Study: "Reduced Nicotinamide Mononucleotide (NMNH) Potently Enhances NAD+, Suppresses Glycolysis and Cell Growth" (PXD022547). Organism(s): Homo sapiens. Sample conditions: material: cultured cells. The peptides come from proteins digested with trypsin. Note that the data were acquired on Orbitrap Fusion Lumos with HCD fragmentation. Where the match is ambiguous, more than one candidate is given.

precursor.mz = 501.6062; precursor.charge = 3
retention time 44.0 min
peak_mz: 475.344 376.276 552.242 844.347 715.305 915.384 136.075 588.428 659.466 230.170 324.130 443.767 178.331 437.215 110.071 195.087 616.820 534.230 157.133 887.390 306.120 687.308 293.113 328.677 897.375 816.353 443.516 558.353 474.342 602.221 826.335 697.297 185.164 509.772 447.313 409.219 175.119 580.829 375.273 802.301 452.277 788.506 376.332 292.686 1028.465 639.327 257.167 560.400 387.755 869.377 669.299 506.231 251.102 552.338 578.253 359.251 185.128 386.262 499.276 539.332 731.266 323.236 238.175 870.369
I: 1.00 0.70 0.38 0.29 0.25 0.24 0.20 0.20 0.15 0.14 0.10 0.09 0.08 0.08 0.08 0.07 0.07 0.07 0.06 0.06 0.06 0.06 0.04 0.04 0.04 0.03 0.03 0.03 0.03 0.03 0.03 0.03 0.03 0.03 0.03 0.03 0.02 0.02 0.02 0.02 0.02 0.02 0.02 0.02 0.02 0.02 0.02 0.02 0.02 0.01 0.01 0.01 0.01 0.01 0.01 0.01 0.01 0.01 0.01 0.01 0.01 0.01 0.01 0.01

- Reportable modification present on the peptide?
  Yes, record a TMT 6/10/11-plex tag on K11.

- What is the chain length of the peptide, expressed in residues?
  Number of residues: 11.

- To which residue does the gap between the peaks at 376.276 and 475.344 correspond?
  A residue mass of 99.068, that of valine (V), matches the observed gap of 99.068.

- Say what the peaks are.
  110.071 imm. H
136.075 imm. Y
157.133 internal AI-CO
185.128 internal AI
195.087 b2
230.170 cleaved tag
238.175 y2++
293.113 internal YE
306.120 b3-H2O
324.130 b3
359.251 y1-NH3
376.276 y1
409.219 a4
437.215 b4
475.344 y2
534.230 b5-H2O
552.242 b5
588.428 y3
659.466 y4
687.308 a6
697.297 b6-H2O
715.305 b6
788.506 y5
816.353 a7
826.335 b7-H2O
844.347 b7
887.390 a8
897.375 b8-H2O
915.384 b8
1028.465 b9

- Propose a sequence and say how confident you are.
  - HGEIDYEAIVK[TMT6plex], probability 99%

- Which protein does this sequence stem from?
  26S proteasome regulatory subunit 10B (PSMC6, P62333), residues 323 to 333.

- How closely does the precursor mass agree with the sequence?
  With a calculated m/z of 501.6066, the error comes to -0.8 ppm.